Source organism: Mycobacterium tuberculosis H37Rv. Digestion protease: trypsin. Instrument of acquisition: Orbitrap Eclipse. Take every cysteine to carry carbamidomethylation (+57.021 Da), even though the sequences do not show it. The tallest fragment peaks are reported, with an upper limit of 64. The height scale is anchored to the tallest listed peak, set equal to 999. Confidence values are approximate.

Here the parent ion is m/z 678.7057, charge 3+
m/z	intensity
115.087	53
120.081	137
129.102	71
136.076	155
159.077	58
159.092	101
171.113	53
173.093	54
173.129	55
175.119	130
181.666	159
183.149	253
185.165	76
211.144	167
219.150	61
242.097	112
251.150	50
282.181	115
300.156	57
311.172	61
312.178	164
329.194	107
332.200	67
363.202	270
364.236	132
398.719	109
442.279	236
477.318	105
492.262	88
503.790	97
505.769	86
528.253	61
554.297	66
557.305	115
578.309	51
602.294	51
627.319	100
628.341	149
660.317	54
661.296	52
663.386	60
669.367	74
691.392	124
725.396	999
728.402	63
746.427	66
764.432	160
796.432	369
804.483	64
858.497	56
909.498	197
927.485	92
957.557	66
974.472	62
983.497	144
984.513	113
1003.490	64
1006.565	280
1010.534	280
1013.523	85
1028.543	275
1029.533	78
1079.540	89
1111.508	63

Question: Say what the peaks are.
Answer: {"175.119": "y1 +R", "329.194": "y3 +PG", "442.279": "y4 +L", "557.305": "y5 +D", "628.341": "y6 +A", "725.396": "y7 +P", "363.202": "y7^2", "796.432": "y8 +A", "398.719": "y8^2", "1006.565": "y10 +PI", "503.790": "y10^2", "364.236": "b3 +LIH", "477.318": "b4 +I", "663.386": "b6 +AD", "332.200": "b6^2", "764.432": "b7 +T", "927.485": "b8 +Y", "1028.543": "b9 +T", "746.427": "b7-H2O", "1010.534": "b9-H2O", "505.769": "b9-H2O^2", "554.297": "b10-H2O^2", "183.149": "int PI-CO", "211.144": "int PI", "251.150": "int IH", "282.181": "int PIA", "300.156": "int IAD", "136.076": "imm(Y)"}

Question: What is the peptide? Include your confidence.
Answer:
#1 LIHIADTYTPIAPADLPGR (0.99)
Another precursor seems to contribute: VVQHNLLCDWEDTQSM(+15.99)IVTDHR [z=4] - y2 312.178, y4 528.253, b5 578.309, y5 627.319, b6 691.392, y8 974.472